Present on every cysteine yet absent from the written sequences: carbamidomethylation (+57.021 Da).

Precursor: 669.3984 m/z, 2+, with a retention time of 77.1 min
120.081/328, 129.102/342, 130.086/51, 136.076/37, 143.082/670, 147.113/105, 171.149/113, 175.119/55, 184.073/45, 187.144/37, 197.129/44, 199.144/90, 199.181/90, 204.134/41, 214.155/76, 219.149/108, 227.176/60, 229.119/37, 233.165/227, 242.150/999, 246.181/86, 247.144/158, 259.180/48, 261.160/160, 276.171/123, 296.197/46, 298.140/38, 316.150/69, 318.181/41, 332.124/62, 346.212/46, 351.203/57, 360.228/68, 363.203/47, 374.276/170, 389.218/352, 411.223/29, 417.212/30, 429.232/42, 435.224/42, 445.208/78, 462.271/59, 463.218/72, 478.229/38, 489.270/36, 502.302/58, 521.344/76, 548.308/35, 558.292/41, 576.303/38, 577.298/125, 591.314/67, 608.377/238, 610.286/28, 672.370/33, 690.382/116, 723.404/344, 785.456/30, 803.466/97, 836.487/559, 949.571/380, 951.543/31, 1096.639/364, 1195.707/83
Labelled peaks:
147.113 → y1
246.181 → y2
374.276 → y3
521.344 → y4
608.377 → y5
723.404 → y6
836.487 → y7
949.571 → y8
1096.639 → y9
1195.707 → y10
143.082 → b1
242.150 → b2
389.218 → b3
502.302 → b4
129.102 → y1-H2O
130.086 → y1-NH3
214.155 → a2
199.181 → internal-LI-CO
219.149 → internal-VF-CO
227.176 → internal-LI
229.119 → internal-ID
233.165 → internal-FL-CO
247.144 → internal-VF
261.160 → internal-FL
276.171 → internal-FK
298.140 → internal-IDS-H2O
316.150 → internal-IDS
360.228 → internal-VFL
363.203 → internal-SFK
429.232 → internal-LIDS
462.271 → internal-SFKV
463.218 → internal-IDSF
478.229 → internal-DSFK
489.270 → internal-FLID
120.081 → immonium F
Suggested sequence: [+43.0058]-VVFLIDSFKVK
Confidence: very strong, 99%
Calculated mass: 1336.7755 Da
Error: +5.1 ppm
Share of listed intensity explained: 81%
Cleavages seen: 10 of 10
Protein: Steroid 17-alpha-hydroxylase/17,20 lyase (CYP17A1, P05093)
Residues whose order the peaks leave open: none

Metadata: The sample comes from Homo sapiens. Sample conditions: clinical group: histologically normal; time: fetal; material: testis; extract: basic reversed-phase peptide fractionation; method: basic reversed-phase fractionation, LTQ Orbitrap Elite; fraction: 05. The proteins were cleaved with trypsin. For these spectra the fragmentation method was HCD.